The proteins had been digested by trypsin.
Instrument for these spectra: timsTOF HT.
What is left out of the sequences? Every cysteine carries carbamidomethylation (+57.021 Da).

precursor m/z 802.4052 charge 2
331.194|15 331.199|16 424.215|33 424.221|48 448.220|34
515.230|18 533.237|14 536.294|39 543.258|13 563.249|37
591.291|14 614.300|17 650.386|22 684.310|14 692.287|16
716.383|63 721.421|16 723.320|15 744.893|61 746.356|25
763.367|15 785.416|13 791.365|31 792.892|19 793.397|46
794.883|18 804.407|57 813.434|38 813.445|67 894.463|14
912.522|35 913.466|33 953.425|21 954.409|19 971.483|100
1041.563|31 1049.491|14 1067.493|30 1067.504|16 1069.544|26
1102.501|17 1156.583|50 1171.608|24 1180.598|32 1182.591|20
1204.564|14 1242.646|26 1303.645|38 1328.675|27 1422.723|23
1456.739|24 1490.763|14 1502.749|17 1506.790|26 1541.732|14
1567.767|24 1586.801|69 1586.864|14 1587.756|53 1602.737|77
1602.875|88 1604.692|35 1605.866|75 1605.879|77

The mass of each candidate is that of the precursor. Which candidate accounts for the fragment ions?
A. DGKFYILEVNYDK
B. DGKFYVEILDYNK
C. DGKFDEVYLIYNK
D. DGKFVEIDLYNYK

C. Tally of matched b and y ions: 5 for A, 8 for B, 16 for C and 7 for D.

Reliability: 0.99
Ion assignments: 813.45 y6, 716.38 y11²⁺, 744.89 y12²⁺, 1156.58 y9, 424.22 y3, 793.40 p-H2O²⁺, 1303.65 y10, 563.25 b5, 912.52 y7, 448.22 b4, 1180.60 b10, 1041.56 y8, 791.37 b7, 650.39 y5, 954.41 b8, 1067.50 b9, 692.29 b6, 763.37 a7, 1049.49 b9-H2O
Probable co-eluting peptide: AGTMATVGTTSFFPSK/2 at m/z 801.90, with 331.20 y3, 533.24 b6, 971.48 y9, 1171.61 y11, 1242.65 y12